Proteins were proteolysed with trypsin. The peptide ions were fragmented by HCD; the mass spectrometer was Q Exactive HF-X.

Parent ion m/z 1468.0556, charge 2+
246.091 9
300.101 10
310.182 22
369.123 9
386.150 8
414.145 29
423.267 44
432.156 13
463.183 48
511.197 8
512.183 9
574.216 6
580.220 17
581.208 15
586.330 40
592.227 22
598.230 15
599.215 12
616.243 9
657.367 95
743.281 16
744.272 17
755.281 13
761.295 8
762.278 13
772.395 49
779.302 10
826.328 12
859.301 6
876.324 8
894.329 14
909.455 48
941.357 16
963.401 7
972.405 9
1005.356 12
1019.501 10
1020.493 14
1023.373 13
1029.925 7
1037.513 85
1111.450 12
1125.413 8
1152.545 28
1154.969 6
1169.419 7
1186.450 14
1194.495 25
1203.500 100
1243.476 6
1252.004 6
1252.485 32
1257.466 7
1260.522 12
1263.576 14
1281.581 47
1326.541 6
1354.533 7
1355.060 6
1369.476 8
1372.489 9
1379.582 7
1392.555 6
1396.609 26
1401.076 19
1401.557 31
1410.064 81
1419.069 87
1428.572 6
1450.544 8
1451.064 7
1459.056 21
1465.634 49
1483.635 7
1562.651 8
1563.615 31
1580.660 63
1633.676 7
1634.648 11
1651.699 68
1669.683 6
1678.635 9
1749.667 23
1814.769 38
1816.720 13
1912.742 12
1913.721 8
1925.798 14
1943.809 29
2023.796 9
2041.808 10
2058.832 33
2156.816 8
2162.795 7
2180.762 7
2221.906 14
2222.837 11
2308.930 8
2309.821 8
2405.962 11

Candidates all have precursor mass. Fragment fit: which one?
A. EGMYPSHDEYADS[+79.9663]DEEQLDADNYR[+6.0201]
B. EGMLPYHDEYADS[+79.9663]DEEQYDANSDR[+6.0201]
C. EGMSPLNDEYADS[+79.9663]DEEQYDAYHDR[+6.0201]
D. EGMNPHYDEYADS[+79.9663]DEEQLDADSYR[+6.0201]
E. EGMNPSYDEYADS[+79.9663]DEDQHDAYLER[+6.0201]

E
The number of matched b and y ions is 0 for A, 0 for B, 0 for C, 2 for D and 25 for E.

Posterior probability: 99%
Explained peaks:
310.182: y2
423.267: y3
586.330: y4
657.367: y5
772.395: y6
909.455: y7
1037.513: y8
1152.545: y9
1281.581: y10
1396.609: y11
1563.615: y12
1678.635: y13
1749.667: y14
1912.742: y15
2041.808: y16
2156.816: y17
1252.485: y20 2+
432.156: b4
616.243: b6
779.302: b7
894.329: b8
1023.373: b9
1186.450: b10
1257.466: b11
1372.489: b12
1019.501: y8-H2O
1020.493: y8-NH3
1263.576: y10-H2O
1379.582: y11-NH3
1465.634: y12-H3PO4
1580.660: y13-H3PO4
1651.699: y14-H3PO4
1814.769: y15-H3PO4
1943.809: y16-H3PO4
2023.796: y16-H2O
972.405: y16-H3PO4 2+
2058.832: y17-H3PO4
1029.925: y17-H3PO4 2+
2221.906: y18-H3PO4
1111.450: y18-H3PO4 2+
2308.930: y19-H3PO4
1154.969: y19-H3PO4 2+
2405.962: y20-H3PO4
1203.500: y20-H3PO4 2+
1243.476: y20-H2O 2+
1260.522: y21-H3PO4 2+
1354.533: y23-H3PO4 2+
300.101: b3-H2O
414.145: b4-H2O
511.197: b5-H2O
512.183: b5-NH3
598.230: b6-H2O
599.215: b6-NH3
761.295: b7-H2O
762.278: b7-NH3
876.324: b8-H2O
1005.356: b9-H2O
1169.419: b10-NH3
2180.762: b19-H3PO4
1369.476: b23-NH3 2+
1419.069: parent-H3PO4 2+
1459.056: parent-H2O 2+
246.091: internal MN
463.183: internal PSYD
592.227: internal PSYDE